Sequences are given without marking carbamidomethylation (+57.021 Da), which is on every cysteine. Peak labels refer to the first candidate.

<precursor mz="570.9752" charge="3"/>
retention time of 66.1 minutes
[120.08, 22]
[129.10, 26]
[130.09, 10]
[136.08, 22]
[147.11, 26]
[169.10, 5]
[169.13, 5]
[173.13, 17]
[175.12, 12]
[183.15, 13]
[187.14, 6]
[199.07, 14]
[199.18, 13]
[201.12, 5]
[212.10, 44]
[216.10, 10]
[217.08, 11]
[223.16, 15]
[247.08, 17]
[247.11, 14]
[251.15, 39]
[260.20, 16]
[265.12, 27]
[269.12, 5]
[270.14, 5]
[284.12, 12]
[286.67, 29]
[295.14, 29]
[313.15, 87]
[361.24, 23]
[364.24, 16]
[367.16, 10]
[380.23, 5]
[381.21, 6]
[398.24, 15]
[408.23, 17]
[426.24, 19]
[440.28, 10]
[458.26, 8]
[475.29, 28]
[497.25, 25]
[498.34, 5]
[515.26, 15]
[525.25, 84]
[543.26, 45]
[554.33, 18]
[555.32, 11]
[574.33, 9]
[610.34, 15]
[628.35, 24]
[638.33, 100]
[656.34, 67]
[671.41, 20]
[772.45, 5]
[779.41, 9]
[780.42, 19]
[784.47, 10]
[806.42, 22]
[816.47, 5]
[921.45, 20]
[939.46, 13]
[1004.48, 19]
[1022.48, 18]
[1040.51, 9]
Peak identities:
129.10	y1-H2O
130.09	y1-NH3
136.08	immonium Y
147.11	y1
169.10	internal PA
173.13	internal TV-CO
199.07	internal DT-H2O
201.12	internal TV
212.10	internal PN
216.10	internal NT
217.08	internal DT
223.16	internal LH-CO
251.15	internal LH
260.20	y2
265.12	a2
284.12	internal PAD
286.67	y5 2+
295.14	internal PNT-H2O
313.15	internal PNT
361.24	y3
364.24	internal LHL
426.24	internal PNTL
458.26	y4-NH3
475.29	y4
515.26	a4
525.25	b4-H2O
543.26	b4
554.33	y5-H2O
555.32	y5-NH3
628.35	a5
638.33	b5-H2O
656.34	b5
671.41	y6
772.45	y7
806.42	b7-H2O
921.45	b8-H2O
939.46	b8
1022.48	b9-H2O
1040.51	b9
ID: EYLHLPADTVPNTLK 0.99
Modified residues: none
Elemental formula: C78H123N19O24
Calculated mass: 1709.8988 Da
Matched intensity: 78%
Backbone bonds with an ion: 9 of 14
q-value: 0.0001
Protein: Plectin/eS10 N-terminal domain-containing protein (PANT1444_LOCUS13792, A0A7S0HMZ6)
Protein positions: 78-92
Order not fixed by the main ion series: E1-H4, P6-D8

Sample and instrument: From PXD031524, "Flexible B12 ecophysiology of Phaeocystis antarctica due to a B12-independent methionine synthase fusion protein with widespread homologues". Species of origin: Phaeocystis antarctica. The proteins had been digested by trypsin. The peptides were measured on Q Exactive.